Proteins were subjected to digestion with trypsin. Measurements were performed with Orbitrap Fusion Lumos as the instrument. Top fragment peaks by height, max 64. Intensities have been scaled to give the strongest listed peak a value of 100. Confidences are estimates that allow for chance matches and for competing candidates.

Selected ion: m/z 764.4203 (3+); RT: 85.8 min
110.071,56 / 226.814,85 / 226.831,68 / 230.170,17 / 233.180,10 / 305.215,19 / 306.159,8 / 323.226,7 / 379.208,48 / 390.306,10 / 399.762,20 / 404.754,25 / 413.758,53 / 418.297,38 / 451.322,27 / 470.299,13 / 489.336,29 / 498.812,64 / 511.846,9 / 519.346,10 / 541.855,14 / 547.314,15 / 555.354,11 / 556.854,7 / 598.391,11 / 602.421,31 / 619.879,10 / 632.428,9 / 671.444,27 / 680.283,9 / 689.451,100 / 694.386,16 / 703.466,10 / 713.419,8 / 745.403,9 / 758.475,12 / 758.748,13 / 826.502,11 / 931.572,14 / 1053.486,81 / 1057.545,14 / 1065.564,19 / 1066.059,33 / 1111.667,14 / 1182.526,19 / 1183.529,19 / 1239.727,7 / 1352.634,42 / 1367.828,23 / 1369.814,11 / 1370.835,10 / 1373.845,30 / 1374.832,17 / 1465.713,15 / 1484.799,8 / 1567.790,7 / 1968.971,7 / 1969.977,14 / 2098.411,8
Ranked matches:
1. [TMTpro]-IALSHLGLEPYLNMEMR - highly likely
Formula: C96[13C]7H168N24[15N]2O28S2
Mass error: +11.0 ppm
Matched intensity: 51%
Backbone bonds with an ion: 11 of 16
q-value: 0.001
Observed mass: 2290.239 Da
Peak identities:
110.071  imm. H
305.215  whole tag
306.159  y2
390.306  a1
404.754  b5-18^2+
413.758  b5^2+
418.297  b1
470.299  b6^2+
489.336  b2
498.812  b7^2+
555.354  b8^2+
602.421  b3
619.879  b9^2+
671.444  b4-18
680.283  y5
689.451  b4
826.502  b5
1053.486  y8
1182.526  y9
1183.529  y9 isotope
1352.634  y11
1465.713  y12